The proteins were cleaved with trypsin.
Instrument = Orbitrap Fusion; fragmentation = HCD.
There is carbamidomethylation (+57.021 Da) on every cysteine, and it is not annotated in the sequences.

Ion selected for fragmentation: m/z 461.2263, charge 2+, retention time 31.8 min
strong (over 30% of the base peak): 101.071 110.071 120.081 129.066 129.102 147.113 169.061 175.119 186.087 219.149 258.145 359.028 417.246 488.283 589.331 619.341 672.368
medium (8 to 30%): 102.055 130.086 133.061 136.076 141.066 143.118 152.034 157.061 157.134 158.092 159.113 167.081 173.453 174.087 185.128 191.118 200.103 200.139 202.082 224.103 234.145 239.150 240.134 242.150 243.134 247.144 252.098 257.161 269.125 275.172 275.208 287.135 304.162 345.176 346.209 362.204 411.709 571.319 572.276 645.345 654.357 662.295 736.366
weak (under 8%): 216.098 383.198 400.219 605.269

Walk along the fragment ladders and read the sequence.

The precursor ion (m/z 461.2263, charge 2+) has a neutral mass of 920.438 Da.

The y series goes from the C-terminus, and its starting value is water plus a proton (19.018):
y1 175.119: +156.101 = R
y2 304.162: +129.043 = E
y3 417.246: +113.084 = L/I
y4 488.283: +71.037 = A
y5 589.331: +101.048 = T
y6 736.366: +147.035 = M(+15.99)
Whole peptide (MH+) minus the last y ion: 185.08 = possibly A + N, or G + Q (order not shown)

Together the steps give <185.08>M(ox)TALER, with each open stretch written as its mass. Each L may be isoleucine.

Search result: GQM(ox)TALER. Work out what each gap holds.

- GQ: calculated 185.080, observed 185.08
Peptide mass: 920.439 Da (calculated).

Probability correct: 99%
Fragment annotation: 101.071 [immonium Q] | 102.055 [immonium E] | 158.092 [a2] | 169.061 [b2-NH3] | 175.119 [y1] | 186.087 [b2] | 269.125 [b3-CH4SO] | 287.135 [y2-NH3] | 304.162 [y2] | 400.219 [y3-NH3] | 417.246 [y3] | 488.283 [y4] | 571.319 [y5-H2O] | 589.331 [y5] | 672.368 [y6-CH4SO] | 736.366 [y6]